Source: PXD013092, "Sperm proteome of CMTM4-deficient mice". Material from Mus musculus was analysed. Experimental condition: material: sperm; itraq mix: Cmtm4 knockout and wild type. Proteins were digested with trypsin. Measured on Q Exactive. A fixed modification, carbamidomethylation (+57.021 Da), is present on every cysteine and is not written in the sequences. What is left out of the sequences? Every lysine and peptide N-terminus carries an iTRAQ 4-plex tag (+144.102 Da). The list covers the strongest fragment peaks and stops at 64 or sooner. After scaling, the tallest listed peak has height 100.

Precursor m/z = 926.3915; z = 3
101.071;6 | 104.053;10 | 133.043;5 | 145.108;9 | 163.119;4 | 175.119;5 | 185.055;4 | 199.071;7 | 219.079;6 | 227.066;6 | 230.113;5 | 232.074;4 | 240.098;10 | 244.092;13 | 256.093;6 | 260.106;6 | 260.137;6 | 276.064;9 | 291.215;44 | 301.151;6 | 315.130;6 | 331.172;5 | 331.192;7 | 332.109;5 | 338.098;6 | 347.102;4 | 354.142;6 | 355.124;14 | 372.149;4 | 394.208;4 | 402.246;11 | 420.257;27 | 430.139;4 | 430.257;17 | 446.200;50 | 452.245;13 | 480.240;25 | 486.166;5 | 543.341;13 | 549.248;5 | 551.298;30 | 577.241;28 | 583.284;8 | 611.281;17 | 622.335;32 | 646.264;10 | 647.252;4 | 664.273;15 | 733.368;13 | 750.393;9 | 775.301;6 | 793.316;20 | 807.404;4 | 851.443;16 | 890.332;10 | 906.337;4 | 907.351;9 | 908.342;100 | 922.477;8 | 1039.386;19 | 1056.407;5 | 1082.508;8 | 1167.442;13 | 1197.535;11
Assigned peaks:
908.342: b7
446.200: b3
291.215: y1
622.335: y4
551.298: y3
577.241: b4
420.257: y2
793.316: b6
1039.386: b8
851.443: y6
664.273: b5
1167.442: b9
244.092: int. QD
733.368: y5-NH3
1197.535: y9
402.246: y2-H2O
646.264: b5-H2O
104.053: Imm-M
890.332: b7-H2O
145.108: tag ion
750.393: y5
276.064: int. DC
1082.508: y8
922.477: y7
301.151: int. ATQ
315.130: int. QDA
260.106: int. MQ
260.137: b1
775.301: b6-H2O
101.071: Imm-Q
219.079: int. MS
133.043: Imm-C(cam)
549.248: a4
230.113: int. TQ
332.109: int. SED
331.172: b2
232.074: int. CA
372.149: int. QQD
347.102: int. DCA
647.252: b5-NH3
Candidate: N[+0.9840]ADMSEDMQQDAVDCATQAMEK, firm, 99%
Mass error: -0.5 ppm
Explained intensity: 75%
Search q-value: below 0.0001
Taxon: Mus musculus